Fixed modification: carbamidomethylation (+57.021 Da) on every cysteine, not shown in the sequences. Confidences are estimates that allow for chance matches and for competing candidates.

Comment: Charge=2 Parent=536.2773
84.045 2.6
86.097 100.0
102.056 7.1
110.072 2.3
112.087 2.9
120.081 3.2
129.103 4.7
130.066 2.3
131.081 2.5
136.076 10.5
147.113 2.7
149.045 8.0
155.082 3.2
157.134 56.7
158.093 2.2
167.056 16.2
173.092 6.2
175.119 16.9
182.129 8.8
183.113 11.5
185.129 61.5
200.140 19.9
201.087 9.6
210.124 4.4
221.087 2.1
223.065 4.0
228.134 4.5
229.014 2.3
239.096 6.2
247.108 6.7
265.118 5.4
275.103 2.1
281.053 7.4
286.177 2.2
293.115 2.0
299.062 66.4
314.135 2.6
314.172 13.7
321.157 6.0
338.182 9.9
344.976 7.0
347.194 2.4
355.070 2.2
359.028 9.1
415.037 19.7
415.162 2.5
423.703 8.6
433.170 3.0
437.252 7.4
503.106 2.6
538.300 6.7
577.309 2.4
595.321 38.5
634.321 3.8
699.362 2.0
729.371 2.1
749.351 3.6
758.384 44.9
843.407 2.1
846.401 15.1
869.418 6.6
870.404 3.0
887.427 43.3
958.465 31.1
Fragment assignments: 84.05 = imm(E-18); 86.10 = imm(L/I); 102.06 = imm(E); 112.09 = imm(R-17); 136.08 = imm(Y); 157.13 = a2; 158.09 = y1-17; 173.09 = AE-28 internal; 175.12 = y1; 185.13 = b2; 201.09 = AE internal; 265.12 = EY-28 internal; 275.10 = EY-18 internal; 286.18 = a3; 293.12 = EY internal; 314.17 = b3; 321.16 = y2-17; 338.18 = y2; 437.25 = y3; 538.30 = y4; 577.31 = y5-18; 595.32 = y5; 758.38 = y6; 869.42 = y7-18; 870.40 = y7-17; 887.43 = y7; 958.47 = y8
Proposed peptide: IAEYGTVYR (secure, 99%)
Modifications: none
Elemental formula: C49H74N12O15
Calculated mass: 1070.5397 Da
Backbone bonds with an ion: 8 of 8
Protein match: Threonine--tRNA ligase (thrS, Q0RTX6)
Residues: 376-384
Species: Frankia alni
Measured neutral mass: 1070.540 Da
Order taken from the database: none
Probable second peptide in the scan: QVPDTWAEK (2+, m/z 537.27): 147.11 = y1; 228.13 = b2; 347.19 = y3; 634.32 = y5; 749.35 = y6; 846.40 = y7

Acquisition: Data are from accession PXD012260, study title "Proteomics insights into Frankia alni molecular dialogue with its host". The sample comes from Frankia alni ACN14a. Conditions of this sample: strain: ACN14a. Enzymatic digestion was performed using trypsin. For these measurements the instrument was Q Exactive.